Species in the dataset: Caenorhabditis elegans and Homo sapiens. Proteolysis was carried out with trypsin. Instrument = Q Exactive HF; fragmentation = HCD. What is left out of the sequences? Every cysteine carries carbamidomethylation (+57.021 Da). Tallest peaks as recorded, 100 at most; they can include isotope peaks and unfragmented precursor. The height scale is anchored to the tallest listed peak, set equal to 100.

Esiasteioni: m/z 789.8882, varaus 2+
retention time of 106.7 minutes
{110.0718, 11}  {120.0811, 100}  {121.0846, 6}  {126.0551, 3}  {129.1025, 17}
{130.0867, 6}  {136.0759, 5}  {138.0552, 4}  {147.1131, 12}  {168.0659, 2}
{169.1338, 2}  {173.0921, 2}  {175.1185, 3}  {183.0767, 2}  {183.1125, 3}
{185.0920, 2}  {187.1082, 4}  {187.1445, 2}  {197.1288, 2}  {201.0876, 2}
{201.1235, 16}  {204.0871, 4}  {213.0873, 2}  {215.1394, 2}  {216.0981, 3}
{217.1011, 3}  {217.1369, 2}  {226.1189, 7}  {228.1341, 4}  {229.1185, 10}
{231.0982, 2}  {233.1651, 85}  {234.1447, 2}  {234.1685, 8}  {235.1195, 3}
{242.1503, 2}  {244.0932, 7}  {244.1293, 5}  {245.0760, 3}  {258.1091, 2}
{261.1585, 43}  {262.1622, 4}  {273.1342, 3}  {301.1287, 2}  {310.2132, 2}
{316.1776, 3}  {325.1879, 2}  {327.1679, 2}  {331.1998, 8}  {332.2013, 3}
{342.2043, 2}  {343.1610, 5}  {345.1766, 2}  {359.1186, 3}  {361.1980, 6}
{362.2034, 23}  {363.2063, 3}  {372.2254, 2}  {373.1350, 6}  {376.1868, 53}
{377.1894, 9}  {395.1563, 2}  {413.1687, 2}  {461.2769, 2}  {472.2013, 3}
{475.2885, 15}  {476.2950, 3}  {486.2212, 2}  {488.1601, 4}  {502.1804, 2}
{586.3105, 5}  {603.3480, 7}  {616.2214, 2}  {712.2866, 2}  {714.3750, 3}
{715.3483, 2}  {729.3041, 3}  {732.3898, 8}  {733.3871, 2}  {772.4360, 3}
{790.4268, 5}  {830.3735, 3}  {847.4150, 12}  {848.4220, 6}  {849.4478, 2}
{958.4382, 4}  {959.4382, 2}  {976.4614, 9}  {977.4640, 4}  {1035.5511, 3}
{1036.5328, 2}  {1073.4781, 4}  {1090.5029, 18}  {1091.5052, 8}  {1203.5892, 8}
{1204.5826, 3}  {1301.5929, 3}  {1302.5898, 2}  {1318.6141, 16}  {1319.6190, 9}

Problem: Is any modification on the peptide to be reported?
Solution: None.

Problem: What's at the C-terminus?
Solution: Lysine (K).

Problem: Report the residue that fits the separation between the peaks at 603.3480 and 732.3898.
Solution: Peak-to-peak difference 129.0418; matches glutamate (E), residue mass 129.0426.

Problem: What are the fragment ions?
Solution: y_1 +K (147.1131) | y_3 +TN (362.2034) | y_4 +L (475.2885) | y_5 +Q (603.3480) | y_6 +E (732.3898) | y_7 +D (847.4150) | y_8 +E (976.4614) | y_9 +N (1090.5029) | y_10 +L (1203.5892) | b_2 +FL (261.1585) | b_3 +D (376.1868) | b_11 (1318.6141) | y_1-H2O (129.1025) | y_1-NH3 (130.0867) | y_2-NH3 (244.1293) | y_3-NH3 (345.1766) | y_6-H2O (714.3750) | y_9-NH3 (1073.4781) | b_11-NH3 (1301.5929) | a_2 (233.1651) | int(LT-CO) (187.1445) | int(LT-H2O) (197.1288) | int(LD-CO) (201.1235) | int(LT) (215.1394) | int(TN) (216.0981) | int(LN) (228.1341) | int(LD) (229.1185) | int(QL) (242.1503) | int(NE) (244.0932) | int(ED) (245.0760) | int(EQ) (258.1091) | int(LDL) (342.2043) | int(DLN) (343.1610) | int(NED) (359.1186) | int(DEQ) (373.1350) | int(DLNE) (472.2013) | int(DEQL) (486.2212) | int(NEDE) (488.1601) | int(EDEQ) (502.1804) | immonium F (120.0811) | immonium F iso1 (121.0846) | a_2 iso1 (234.1685) | b_2 iso1 (262.1622) | y_3 iso1 (363.2063) | b_3 iso1 (377.1894) | y_4 iso1 (476.2950) | y_6 iso1 (733.3871) | y_7 iso1 (848.4220) | y_8 iso1 (977.4640) | y_9 iso1 (1091.5052) | y_10 iso1 (1204.5826) | b_11-NH3 iso1 (1302.5898) | b_11 iso1 (1319.6190)

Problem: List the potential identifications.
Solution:
- FLDLNEDEQLTNK [0.99]